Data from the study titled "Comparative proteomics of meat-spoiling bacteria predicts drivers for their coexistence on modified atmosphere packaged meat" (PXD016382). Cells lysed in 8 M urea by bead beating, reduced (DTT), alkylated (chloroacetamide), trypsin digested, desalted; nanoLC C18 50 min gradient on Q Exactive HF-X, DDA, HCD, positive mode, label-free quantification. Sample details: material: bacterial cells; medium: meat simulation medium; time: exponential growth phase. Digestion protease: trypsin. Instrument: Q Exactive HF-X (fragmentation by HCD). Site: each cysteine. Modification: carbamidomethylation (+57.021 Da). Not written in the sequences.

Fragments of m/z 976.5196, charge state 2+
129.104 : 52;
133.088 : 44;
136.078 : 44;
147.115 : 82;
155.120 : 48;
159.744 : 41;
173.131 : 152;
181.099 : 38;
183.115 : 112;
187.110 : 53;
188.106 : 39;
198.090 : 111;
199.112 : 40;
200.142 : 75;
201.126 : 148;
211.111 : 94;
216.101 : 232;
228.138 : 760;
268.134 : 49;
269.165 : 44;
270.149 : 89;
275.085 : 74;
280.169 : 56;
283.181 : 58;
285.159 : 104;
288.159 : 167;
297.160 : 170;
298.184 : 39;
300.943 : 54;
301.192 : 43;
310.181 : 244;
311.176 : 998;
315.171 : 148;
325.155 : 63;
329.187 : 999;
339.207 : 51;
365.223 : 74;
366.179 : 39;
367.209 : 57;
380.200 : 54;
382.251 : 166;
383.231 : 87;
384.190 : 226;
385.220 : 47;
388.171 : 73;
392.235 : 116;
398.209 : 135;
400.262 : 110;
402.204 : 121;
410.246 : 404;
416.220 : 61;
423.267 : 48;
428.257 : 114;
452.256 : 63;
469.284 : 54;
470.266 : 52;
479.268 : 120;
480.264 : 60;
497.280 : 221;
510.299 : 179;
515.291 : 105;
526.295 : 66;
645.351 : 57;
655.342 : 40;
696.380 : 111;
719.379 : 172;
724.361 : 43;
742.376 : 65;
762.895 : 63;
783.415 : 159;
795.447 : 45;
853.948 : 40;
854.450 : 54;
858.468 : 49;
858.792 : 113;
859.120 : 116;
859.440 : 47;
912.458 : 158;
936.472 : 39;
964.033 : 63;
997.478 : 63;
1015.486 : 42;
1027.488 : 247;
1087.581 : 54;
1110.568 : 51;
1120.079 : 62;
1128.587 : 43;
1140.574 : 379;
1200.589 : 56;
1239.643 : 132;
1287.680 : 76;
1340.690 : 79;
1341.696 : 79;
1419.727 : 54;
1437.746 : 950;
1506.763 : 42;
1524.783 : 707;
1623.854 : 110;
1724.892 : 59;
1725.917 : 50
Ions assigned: 147.12 y1; 310.18 y2; 423.27 y3; 510.30 y4; 696.38 y5; 783.42 y6; 912.46 y7; 1027.49 y8; 1140.57 y9; 1239.64 y10; 1340.69 y11; 1437.75 y12; 719.38 y12^2; 1524.78 y13; 762.90 y13^2; 1623.85 y14; 1724.89 y15; 228.14 b2; 329.19 b3; 428.26 b4; 515.29 b5; 129.10 y1-H2O; 1419.73 y12-H2O; 1506.76 y13-H2O; 853.95 y15-H2O^2; 211.11 b2-NH3; 311.18 b3-H2O; 410.25 b4-H2O; 497.28 b5-H2O; 200.14 a2; 301.19 a3; 400.26 a4; 173.13 int(TV-CO); 181.10 int(PT-H2O); 183.12 int(TV-H2O); 187.11 int(VS); 188.11 int(NT-CO); 198.09 int(NT-H2O); 199.11 int(PT); 201.13 int(TV); 216.10 int(NT); 270.15 int(TVS-H2O); 288.16 int(TVS); 297.16 int(NTV-H2O); 315.17 int(NTV); 402.20 int(NTVS); 526.30 int(PTVLD); 655.34 int(PTVLDE); 136.08 Y immonium; 854.45 y15-H2O^2+i; 1341.70 y11+i
Candidate: INTVSPTVLDESWSIYK (secure, 99%)
Modified residues: none; Elemental formula: C89H138N20O29; Mass error: +15.8 ppm; Share of listed intensity explained: 75%; Backbone bonds with an ion: 15 of 16; Measured neutral mass: 1951.025 Da; Order taken from the database: I1-N2